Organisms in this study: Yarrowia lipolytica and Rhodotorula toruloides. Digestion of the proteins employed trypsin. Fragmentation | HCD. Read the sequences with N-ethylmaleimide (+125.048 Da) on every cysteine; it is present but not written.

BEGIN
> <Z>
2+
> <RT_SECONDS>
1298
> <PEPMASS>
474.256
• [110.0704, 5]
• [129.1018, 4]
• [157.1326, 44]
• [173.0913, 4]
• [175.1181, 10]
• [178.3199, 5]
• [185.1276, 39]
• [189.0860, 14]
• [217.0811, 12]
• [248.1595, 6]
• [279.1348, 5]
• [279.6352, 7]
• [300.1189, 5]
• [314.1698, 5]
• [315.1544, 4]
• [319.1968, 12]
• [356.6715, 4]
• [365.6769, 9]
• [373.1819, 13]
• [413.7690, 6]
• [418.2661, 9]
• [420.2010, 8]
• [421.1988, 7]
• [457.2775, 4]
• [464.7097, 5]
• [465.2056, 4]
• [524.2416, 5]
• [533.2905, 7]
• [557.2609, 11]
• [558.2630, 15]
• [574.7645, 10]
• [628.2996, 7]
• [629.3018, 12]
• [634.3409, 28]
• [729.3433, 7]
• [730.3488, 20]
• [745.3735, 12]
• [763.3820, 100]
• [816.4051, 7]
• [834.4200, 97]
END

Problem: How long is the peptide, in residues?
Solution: A total of 9 residues.

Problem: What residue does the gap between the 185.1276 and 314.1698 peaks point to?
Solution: A difference of 129.0422 is observed; it matches glutamate (E), residue mass 129.0426.

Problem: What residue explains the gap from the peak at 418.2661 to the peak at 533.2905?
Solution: The spacing of 115.0244 matches aspartate (D), whose residue mass is 115.0269.

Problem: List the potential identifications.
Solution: IAETDVATK
Conf.: 0.99

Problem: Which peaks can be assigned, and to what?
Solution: 129.1018 y1-H2O, 157.1326 a2, 173.0913 AT internal, 185.1276 b2, 189.0860 TD-CO internal, 217.0811 TD internal, 248.1595 y2, 314.1698 b3, 319.1968 y3, 418.2661 y4, 533.2905 y5, 634.3409 y6, 745.3735 y7-H2O, 763.3820 y7, 816.4051 y8-H2O, 834.4200 y8

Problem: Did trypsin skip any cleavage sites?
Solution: None were missed.

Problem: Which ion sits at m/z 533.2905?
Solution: m/z 533.2905 is due to y5, that is, the last 5 residues (DVATK), charge 1+.

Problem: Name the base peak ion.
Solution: m/z 763.3820 is due to y7, that is, the last 7 residues (ETDVATK), charge 1+.

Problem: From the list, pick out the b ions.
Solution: b2 and b3.